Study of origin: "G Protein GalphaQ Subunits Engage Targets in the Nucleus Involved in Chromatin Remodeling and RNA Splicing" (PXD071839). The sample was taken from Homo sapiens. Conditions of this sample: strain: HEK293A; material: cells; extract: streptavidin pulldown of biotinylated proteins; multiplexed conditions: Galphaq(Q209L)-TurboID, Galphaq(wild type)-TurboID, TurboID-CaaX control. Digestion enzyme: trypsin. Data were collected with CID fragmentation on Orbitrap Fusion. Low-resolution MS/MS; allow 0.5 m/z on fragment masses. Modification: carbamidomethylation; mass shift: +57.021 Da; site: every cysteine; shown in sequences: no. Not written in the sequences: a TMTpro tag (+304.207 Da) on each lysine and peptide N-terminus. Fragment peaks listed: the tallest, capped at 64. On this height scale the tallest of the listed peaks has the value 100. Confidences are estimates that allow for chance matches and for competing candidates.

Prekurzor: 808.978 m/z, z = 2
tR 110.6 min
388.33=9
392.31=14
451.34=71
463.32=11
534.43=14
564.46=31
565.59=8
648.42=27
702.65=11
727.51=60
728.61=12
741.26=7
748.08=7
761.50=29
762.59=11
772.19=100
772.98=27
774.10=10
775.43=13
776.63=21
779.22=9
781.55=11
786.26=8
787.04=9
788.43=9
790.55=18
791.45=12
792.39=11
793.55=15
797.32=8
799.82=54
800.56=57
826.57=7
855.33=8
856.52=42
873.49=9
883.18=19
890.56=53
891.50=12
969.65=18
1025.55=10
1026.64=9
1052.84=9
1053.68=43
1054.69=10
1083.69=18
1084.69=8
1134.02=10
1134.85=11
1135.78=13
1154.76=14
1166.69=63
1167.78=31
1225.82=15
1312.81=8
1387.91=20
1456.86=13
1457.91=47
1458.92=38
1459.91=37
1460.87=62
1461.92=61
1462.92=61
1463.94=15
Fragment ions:
| m/z | ion |
|---|---|
| 451.34 | y1 +K |
| 564.46 | y2 +L |
| 727.51 | y3 +Y |
| 856.52 | y4 +E |
| 969.65 | y5 +L |
| 1083.69 | y6 +N |
| 1154.76 | y7 +A |
| 1225.82 | y8 +A |
| 392.31 | b1 +S |
| 463.32 | b2 +A |
| 534.43 | b3 +A |
| 648.42 | b4 +N |
| 761.50 | b5 +L |
| 890.56 | b6 +E |
| 1053.68 | b7 +Y |
| 1166.69 | b8 +L |
| 873.49 | b6-NH3 |
| 799.82 | precursor-H2O(2+) |
| 565.59 | y2+i |
| 728.61 | y3+i |
| 762.59 | b5+i |
| 891.50 | b6+i |
| 1054.69 | b7+i |
| 1084.69 | y6+i |
| 1167.78 | b8+i |
Suggested sequence: SAANLEYLK
Probability: 99%
Also possible: none
Modifications: only the fixed ones | Chemical formula: C61[13C]14H123N13[15N]4O21 | Calculated mass: 1615.9431 Da | Matched intensity: 45% | Bond coverage: 8 of 8 | Measured neutral mass: 1615.941 Da